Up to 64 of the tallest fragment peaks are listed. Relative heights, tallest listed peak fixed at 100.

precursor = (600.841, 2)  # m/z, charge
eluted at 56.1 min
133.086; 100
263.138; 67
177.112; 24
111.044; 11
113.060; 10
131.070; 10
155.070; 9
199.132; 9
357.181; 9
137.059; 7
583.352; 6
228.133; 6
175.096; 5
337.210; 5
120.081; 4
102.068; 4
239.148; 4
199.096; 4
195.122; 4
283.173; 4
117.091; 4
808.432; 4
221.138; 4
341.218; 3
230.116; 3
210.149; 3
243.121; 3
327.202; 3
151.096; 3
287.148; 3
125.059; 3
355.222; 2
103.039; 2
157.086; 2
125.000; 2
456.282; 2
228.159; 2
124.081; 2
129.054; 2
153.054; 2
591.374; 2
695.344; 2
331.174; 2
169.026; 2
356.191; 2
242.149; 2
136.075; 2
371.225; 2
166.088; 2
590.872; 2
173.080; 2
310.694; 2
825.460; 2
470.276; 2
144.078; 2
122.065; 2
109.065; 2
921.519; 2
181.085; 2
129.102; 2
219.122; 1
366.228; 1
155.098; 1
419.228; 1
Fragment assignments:
- 166.088: y1
- 263.138: y2
- 228.133: b2
- 341.218: b3
- 825.460: b7
- 695.344: b6-NH3
- 808.432: b7-NH3
- 921.519: b8-NH3
- 356.191: int NLQ
- 470.276: int WGLI
- 120.081: immonium F
Proposed sequence: LNLQWGLIPF
Est. probability: 99%
Molecular formula: C60H89N13O13 | Calculated monoisotopic mass: 1199.6703 Da | Matched intensity: 24% | Cleavages seen: 5 of 9 | Termini: one end was not made by the enzyme

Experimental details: The sample under study is from Arabidopsis thaliana. Proteins were subjected to digestion with trypsin. The peptide ions were fragmented by HCD; the mass spectrometer was LTQ.